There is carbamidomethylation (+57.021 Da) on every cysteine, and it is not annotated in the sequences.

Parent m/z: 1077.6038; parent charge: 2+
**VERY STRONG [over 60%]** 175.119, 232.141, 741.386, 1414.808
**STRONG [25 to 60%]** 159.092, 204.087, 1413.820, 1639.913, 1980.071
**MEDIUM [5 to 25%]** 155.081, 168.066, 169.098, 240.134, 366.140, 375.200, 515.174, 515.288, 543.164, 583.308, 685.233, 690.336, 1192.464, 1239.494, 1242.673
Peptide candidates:
  GITSRPEPPSAAILVVYLDR, probability 0.60
Precursor neutral mass: 2153.193 Da
Peak assignments: y1 at 175.119; b7 at 741.386; b19 at 1980.071; y13 at 1413.820; y15 at 1639.913; b5 at 515.288

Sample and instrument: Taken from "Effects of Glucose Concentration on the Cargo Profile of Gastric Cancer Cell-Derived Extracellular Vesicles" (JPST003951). Sample species: Mus musculus. Experimental condition: strain: GAN-KP gastric cancer cells; material: extracellular vesicles from conditioned medium. The proteins were cleaved with trypsin. MS instrument: Q Exactive.